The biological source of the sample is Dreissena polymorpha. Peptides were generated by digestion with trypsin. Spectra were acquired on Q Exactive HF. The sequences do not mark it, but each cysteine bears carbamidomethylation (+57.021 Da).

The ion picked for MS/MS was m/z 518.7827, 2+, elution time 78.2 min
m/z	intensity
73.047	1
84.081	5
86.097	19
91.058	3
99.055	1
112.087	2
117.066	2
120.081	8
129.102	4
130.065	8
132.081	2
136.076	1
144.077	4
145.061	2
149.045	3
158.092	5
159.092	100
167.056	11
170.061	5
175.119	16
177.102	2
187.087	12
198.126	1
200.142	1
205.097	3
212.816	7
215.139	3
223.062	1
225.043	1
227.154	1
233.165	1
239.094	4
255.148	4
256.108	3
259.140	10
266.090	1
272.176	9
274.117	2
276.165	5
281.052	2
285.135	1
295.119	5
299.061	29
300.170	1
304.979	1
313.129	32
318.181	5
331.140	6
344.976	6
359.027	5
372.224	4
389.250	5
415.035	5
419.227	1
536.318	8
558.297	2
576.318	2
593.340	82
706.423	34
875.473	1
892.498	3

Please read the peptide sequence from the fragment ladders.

The precursor ion at m/z 518.7827 carries charge 2+, so its neutral mass is 1035.551 Da.

y ions in order from the C-terminus, measured from water plus a proton (19.018):
y1 175.119: +156.101 = R
y2 276.165: +101.046 = T
y3 389.250: +113.085 = L/I
y4 536.318: +147.068 = F
y5 593.340: +57.022 = G
y6 706.423: +113.083 = L/I
y7 892.498: +186.075 = W
From: last y ion; to: whole peptide (MH+); difference: 144.06 = a mass that would fit G + S

b ladder as read from the N-terminus, with a proton (1.007) as the base:
b2 145.061: +144.054 = a mass that would fit G + S
b3 331.140: +186.079 = W

Together the steps give <144.054>WLGFLTR, with each open stretch written as its mass. L is written for L/I.

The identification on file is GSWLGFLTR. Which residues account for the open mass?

- GS: calculated 144.053, observed 144.054
Total: 1035.550 Da calculated, 1035.551 Da from the precursor.

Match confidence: 99%
Marked peaks:
mz,ion
175.119,y1
276.165,y2
389.250,y3
536.318,y4
593.340,y5
706.423,y6
892.498,y7
145.061,b2
331.140,b3
158.092,y1-NH3
259.140,y2-NH3
372.224,y3-NH3
576.318,y5-NH3
875.473,y7-NH3
313.129,b3-H2O
117.066,a2
177.102,internal-GF-CO
205.097,internal-GF
215.139,internal-LT
256.108,internal-SW-H2O
272.176,internal-WL-CO
274.117,internal-SW
300.170,internal-WL
318.181,internal-LGF
419.227,internal-GFLT
86.097,Imm-L/I
112.087,Imm-R-NH3
120.081,Imm-F
159.092,Imm-W